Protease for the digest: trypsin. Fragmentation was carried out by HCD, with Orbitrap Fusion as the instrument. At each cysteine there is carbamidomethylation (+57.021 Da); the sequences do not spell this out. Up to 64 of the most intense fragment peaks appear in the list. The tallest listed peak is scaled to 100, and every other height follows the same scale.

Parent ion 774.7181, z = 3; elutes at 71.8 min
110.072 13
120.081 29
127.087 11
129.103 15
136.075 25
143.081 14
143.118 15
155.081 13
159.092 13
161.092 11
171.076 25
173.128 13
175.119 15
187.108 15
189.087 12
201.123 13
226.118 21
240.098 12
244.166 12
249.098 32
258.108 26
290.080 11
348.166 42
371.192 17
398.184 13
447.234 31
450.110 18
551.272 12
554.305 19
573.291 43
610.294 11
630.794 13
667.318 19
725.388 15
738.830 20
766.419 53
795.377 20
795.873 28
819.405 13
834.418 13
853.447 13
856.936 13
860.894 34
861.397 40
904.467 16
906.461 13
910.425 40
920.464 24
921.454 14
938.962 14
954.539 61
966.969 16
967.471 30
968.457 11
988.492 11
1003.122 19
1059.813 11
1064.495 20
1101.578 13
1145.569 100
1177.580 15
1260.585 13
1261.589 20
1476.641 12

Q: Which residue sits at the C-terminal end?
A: Arginine, R.

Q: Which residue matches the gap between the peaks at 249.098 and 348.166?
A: Gap: 99.068 | Match: valine (V) | Residue mass: 99.068

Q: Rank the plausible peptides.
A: [-17.0265]-QHVVYGPWNLPQTGYSHLSR
Probability correct: 99%
Next best: none close

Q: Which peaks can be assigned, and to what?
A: 1145.57 -> y10, 573.29 -> y10(2+), 348.17 -> b3, 249.10 -> b2, 447.23 -> b4, 136.08 -> immonium Y, 920.46 -> y8, 1064.50 -> b9, 667.32 -> b6, 1177.58 -> b10, 175.12 -> y1, 110.07 -> immonium H, 159.09 -> immonium W, 398.18 -> internal PWN, 856.94 -> y15(2+), 819.41 -> y7, 610.29 -> b5